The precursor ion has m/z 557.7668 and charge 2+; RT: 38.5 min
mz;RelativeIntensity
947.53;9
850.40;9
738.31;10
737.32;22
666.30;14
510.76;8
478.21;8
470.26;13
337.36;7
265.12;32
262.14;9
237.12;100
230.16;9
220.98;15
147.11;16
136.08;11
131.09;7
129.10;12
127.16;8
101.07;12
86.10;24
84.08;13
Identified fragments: y1 +K 147.11, y2 +D 262.14, y4 +SE 478.21, y6 +TS 666.30, y7 +A 737.32, y8 +I 850.40, b2 +TY 265.12, y1-H2O 129.10, a2 237.12, K-NH3 immonium 84.08, L/I immonium 86.10, Y immonium 136.08
Candidate: TYIATSSEDK
Confidence: 99%
Theoretical neutral mass: 1113.5190 Da | Intensity explained: 73% | Bond coverage: 6 of 9 | Protein: Riboflavin biosynthesis protein RibD (ribD, A0A0H2ZLX4) | Species: Streptococcus pneumoniae | Observed mass: 1113.519 Da | Order taken from the database: T1-Y2, T5-S6, S7-E8

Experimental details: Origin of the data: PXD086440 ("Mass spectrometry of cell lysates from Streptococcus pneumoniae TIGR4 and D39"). The study covers Streptococcus pneumoniae TIGR4 and Streptococcus pneumoniae D39. Enzyme used for proteolysis: trypsin. The instrument used was Q Exactive HF.